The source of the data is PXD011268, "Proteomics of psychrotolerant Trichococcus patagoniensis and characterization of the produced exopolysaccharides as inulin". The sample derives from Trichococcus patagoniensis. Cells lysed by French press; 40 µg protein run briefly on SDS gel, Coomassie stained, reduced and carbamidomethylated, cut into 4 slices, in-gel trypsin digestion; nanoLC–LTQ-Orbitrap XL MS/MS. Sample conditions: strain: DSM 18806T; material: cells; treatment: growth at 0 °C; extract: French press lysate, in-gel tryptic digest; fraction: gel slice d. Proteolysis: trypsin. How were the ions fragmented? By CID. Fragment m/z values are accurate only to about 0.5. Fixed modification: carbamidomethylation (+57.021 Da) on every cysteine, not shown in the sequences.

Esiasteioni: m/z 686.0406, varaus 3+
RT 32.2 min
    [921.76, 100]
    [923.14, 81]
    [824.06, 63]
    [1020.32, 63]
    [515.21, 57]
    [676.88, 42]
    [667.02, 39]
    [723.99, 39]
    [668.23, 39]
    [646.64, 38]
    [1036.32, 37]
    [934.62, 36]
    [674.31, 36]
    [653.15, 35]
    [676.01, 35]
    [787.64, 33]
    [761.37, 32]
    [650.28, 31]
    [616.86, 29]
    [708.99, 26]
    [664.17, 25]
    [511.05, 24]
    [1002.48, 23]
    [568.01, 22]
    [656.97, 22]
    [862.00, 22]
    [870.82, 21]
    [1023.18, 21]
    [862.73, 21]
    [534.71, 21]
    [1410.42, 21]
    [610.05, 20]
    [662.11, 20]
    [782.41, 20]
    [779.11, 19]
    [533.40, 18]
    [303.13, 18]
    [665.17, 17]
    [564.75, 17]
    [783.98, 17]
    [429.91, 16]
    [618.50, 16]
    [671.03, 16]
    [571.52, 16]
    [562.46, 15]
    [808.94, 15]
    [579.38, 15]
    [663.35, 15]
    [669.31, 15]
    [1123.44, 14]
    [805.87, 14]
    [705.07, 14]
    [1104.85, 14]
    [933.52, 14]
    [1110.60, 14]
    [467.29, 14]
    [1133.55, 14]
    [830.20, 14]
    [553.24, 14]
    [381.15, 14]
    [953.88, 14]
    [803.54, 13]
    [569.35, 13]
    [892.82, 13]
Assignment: (-17.03)-QLEKQVDVISATDITEKR - 0.99
Modifications: cyclisation to pyroglutamate on the N-terminus | Chemical formula: C88H150N24O32 | Theoretical neutral mass: 2055.0848 Da | Precursor error: +7.4 ppm | Matched intensity: 38% | Cleavages seen: 11 of 17 | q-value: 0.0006 | Protein: Acetolactate synthase small subunit (C8U37_10843, A0A2T5IKX2) | Observed mass: 2055.100 Da
Marked peaks:
    [921.76, 100] [unassigned]
    [923.14, 81] [b8]
    [824.06, 63] [b7]
    [1020.32, 63] [y9]
    [515.21, 57] [unassigned]
    [676.88, 42] [unassigned]
    [667.02, 39] [unassigned]
    [723.99, 39] [y13++]
    [668.23, 39] [unassigned]
    [646.64, 38] [unassigned]
    [1036.32, 37] [b9]
    [934.62, 36] [unassigned]
    [674.31, 36] [y12++]
    [653.15, 35] [unassigned]
    [676.01, 35] [unassigned]
    [787.64, 33] [y14++]
    [761.37, 32] [y6]
    [650.28, 31] [unassigned]
    [616.86, 29] [y11++]
    [708.99, 26] [b6]
    [664.17, 25] [unassigned]
    [511.05, 24] [y9++]
    [1002.48, 23] [unassigned]
    [568.01, 22] [unassigned]
    [656.97, 22] [unassigned]
    [862.00, 22] [y7]
    [870.82, 21] [unassigned]
    [1023.18, 21] [unassigned]
    [862.73, 21] [unassigned]
    [534.71, 21] [unassigned]
    [1410.42, 21] [b13]
    [610.05, 20] [b5]
    [662.11, 20] [unassigned]
    [782.41, 20] [unassigned]
    [779.11, 19] [unassigned]
    [533.40, 18] [unassigned]
    [303.13, 18] [y2]
    [665.17, 17] [unassigned]
    [564.75, 17] [unassigned]
    [783.98, 17] [unassigned]
    [429.91, 16] [unassigned]
    [618.50, 16] [unassigned]
    [671.03, 16] [unassigned]
    [571.52, 16] [unassigned]
    [562.46, 15] [unassigned]
    [808.94, 15] [unassigned]
    [579.38, 15] [unassigned]
    [663.35, 15] [unassigned]
    [669.31, 15] [unassigned]
    [1123.44, 14] [b10]
    [805.87, 14] [unassigned]
    [705.07, 14] [unassigned]
    [1104.85, 14] [unassigned]
    [933.52, 14] [y8]
    [1110.60, 14] [unassigned]
    [467.29, 14] [y8++]
    [1133.55, 14] [y10]
    [830.20, 14] [unassigned]
    [553.24, 14] [b10-H2O++]
    [381.15, 14] [y6++]
    [953.88, 14] [unassigned]
    [803.54, 13] [unassigned]
    [569.35, 13] [unassigned]
    [892.82, 13] [unassigned]